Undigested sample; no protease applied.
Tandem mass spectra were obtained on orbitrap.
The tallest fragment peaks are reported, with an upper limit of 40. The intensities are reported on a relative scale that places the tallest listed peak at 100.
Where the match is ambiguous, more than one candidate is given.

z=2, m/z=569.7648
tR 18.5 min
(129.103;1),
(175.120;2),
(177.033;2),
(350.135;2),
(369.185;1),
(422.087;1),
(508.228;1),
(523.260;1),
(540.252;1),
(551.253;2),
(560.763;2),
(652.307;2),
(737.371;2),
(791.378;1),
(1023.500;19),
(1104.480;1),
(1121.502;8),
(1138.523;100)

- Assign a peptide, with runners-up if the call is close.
    DSQREFNSR (confidence 99%)

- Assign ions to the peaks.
  175.120	y1+
523.260	y4+
652.307	y5+
1023.500	y8+
791.378	y6-NH3+
560.763	p-H2O++
1138.523	p+

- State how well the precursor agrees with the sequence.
  Using the theoretical m/z of 569.7654, one obtains an error of -1.1 ppm.

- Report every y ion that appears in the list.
  y1, y4, y5 and y8.

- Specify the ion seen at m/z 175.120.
  That peak, m/z 175.120, is y1+: the last residue (R), charge 1+.